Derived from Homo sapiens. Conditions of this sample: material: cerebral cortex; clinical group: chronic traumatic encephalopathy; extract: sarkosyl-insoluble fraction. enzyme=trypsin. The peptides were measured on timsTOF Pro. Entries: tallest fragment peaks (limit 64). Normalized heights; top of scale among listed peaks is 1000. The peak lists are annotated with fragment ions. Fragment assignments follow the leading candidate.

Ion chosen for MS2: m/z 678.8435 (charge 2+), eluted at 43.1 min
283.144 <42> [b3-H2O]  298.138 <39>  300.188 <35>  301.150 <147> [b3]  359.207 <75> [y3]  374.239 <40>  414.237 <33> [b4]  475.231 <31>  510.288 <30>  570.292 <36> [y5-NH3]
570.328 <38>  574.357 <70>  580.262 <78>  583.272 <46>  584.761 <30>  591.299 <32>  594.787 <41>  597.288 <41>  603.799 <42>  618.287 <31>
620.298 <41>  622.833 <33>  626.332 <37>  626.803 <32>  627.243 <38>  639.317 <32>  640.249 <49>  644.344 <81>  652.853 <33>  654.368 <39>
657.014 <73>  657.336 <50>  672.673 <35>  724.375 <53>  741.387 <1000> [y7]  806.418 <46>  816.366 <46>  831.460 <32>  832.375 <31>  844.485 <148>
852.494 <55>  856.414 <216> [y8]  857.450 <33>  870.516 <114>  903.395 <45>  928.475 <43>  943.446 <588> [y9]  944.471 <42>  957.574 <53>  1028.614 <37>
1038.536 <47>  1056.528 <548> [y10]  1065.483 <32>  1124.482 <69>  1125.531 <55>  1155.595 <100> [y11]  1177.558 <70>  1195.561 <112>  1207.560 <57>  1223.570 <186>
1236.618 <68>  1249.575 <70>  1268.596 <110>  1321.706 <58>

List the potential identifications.
NSVLSDPGLDSPR
Chance of being right: 0.99

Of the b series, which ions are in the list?
b3 and b4.

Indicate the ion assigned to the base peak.
m/z 741.387 is y7: the last 7 residues (PGLDSPR), charge 1+.